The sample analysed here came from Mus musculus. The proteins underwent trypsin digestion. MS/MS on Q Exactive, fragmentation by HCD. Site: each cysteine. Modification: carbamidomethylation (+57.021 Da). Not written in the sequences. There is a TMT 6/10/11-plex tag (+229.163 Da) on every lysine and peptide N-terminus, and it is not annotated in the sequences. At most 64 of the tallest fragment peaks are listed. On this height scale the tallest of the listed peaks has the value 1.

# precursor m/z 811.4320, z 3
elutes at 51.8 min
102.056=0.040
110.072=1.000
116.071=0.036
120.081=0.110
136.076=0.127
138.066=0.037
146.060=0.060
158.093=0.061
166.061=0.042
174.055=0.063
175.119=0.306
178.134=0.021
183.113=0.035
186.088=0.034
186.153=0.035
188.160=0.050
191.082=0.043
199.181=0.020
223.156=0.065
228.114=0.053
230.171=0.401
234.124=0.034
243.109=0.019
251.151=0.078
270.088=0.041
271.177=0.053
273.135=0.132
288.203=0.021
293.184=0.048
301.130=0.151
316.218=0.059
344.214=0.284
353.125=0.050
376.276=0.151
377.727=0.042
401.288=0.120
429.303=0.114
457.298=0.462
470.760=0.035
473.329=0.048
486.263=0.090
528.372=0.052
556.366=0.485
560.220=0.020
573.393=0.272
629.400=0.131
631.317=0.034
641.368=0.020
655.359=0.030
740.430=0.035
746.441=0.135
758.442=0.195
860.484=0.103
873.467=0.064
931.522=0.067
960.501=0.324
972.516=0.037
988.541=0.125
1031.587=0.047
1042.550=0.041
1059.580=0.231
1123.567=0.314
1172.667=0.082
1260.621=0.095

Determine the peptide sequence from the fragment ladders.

The precursor has m/z 811.4320 and charge 3+, which gives a neutral mass of 2431.274 Da.

From the C-terminus, the y series, with water plus one proton (19.018) as its origin:
y1 175.119: +156.101 = R
y2 288.203: +113.084 = L/I
y3 401.288: +113.085 = L/I
y5 629.400: +228.112 = tentatively D + L/I, or E + V, or M + P, order unknown
y6 758.442: +129.042 = E
y7 873.467: +115.025 = D
y8 960.501: +87.034 = S
y9 1123.567: +163.066 = Y
y10 1260.621: +137.054 = H
Beyond the last y ion, up to the whole peptide (MH+): 1171.66 = residues left unassigned

The b series goes from the N-terminus, and its starting value is a proton (1.007):
b1 344.214: +343.207 = N with the terminal +229.16
b2 457.298: +113.084 = L/I
b3 556.366: +99.068 = V
b4 746.441: +190.075 = W(+3.99)
b5 860.484: +114.043 = N
b6 931.522: +71.038 = A
b7 988.541: +57.019 = G
b8 1059.580: +71.039 = A
b9 1172.667: +113.087 = L/I

Together the steps give NLVW(+3.99)NAGALHYSDE<228.112>LLR, with each open stretch written as its mass. L = Leu or Ile.

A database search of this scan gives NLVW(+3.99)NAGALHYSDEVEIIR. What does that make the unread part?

The gap of 228.112 is VE, calculated 228.111.
Peptide mass: 2431.270 Da (calculated).

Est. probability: 90%
Peak annotations:
110.072 imm. H
556.366 b3+
457.298 b2+
230.171 whole tag
960.501 y8+
1123.567 y9+
175.119 y1+
344.214 b1+
1059.580 b8+
758.442 y6+
301.130 internal HY
746.441 b4+
273.135 internal HY-CO
629.400 y5+
136.076 imm. Y
988.541 b7+
401.288 y3+
429.303 a2+
860.484 b5+
1260.621 y10+
1172.667 b9+
251.151 internal LH
931.522 b6+
223.156 internal LH-CO
873.467 y7+
158.093 y1-NH3+
316.218 a1+
271.177 y2-NH3+
528.372 a3+
1031.587 a8+
1042.550 b8-NH3+
102.056 imm. E
740.430 y6-H2O+
186.088 internal NA
655.359 b10++
288.203 y2+
243.109 internal NAG